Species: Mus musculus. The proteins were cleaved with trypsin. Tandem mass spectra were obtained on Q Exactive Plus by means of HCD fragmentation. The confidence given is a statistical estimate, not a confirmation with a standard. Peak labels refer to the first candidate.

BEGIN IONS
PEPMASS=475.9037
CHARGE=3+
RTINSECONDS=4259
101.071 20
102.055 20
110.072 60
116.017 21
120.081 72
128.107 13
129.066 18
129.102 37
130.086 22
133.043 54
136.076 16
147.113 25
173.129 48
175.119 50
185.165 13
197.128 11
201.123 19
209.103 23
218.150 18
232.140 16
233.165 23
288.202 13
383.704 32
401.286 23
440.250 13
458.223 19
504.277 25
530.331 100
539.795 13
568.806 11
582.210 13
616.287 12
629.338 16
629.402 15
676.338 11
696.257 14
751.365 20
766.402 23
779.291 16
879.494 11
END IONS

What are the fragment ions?
175.119 is y_1 +R, 288.202 is y_2 +L, 401.286 is y_3 +L, 530.331 is y_4 +E, 629.402 is y_5 +V, 209.103 is b_2 +AH, 582.210 is b_5 +EED, 696.257 is b_6 +N, 779.291 is b_7-H2O, 102.055 is immonium E, 110.072 is immonium H

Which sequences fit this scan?
- AHEEDNTVELLR - 99%

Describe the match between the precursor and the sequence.
The deviation from the calculated m/z of 475.9038 is -0.2 ppm.

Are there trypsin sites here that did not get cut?
The peptide contains none.

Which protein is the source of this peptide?
N-acetylaspartate synthetase (Nat8l, Q3UGX3), residues 198 to 209.

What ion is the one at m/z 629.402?
m/z 629.402 is identified as y_5, representing the last 5 residues (VELLR), charge 1+.